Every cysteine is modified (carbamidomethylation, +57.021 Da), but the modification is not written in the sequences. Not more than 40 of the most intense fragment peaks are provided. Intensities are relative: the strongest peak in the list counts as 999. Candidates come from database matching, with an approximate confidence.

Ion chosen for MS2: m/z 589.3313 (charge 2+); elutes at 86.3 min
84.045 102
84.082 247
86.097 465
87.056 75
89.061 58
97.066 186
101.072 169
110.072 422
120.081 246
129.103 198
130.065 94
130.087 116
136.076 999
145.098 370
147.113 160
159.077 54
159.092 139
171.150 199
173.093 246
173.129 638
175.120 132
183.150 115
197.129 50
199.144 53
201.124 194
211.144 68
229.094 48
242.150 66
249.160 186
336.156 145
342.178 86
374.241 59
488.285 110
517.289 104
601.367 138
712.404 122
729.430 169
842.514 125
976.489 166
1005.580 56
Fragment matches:
84.05 → Imm-Q-NH3
84.08 → Imm-K-NH3
86.10 → Imm-L/I
87.06 → Imm-N
101.07 → Imm-Q
129.10 → y1-H2O
130.09 → y1-NH3
136.08 → Imm-Y
145.10 → a2
147.11 → y1
173.09 → b2
229.09 → NN internal
242.15 → LQ internal
336.16 → b3
342.18 → INN internal
374.24 → y3
488.29 → y4
601.37 → y5
712.40 → y6-NH3
729.43 → y6
842.51 → y7
1005.58 → y8
Rank 1: TAYLQINNLK
Probability: 99%
Elemental formula: C53H88N14O16
Calculated monoisotopic mass: 1176.6503 Da
Error: -1.9 ppm
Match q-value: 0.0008
Order not fixed by the main ion series: T1-A2, N8-L9

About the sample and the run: Proteolysis: trypsin. MS instrument: Q Exactive HF | fragmentation: HCD.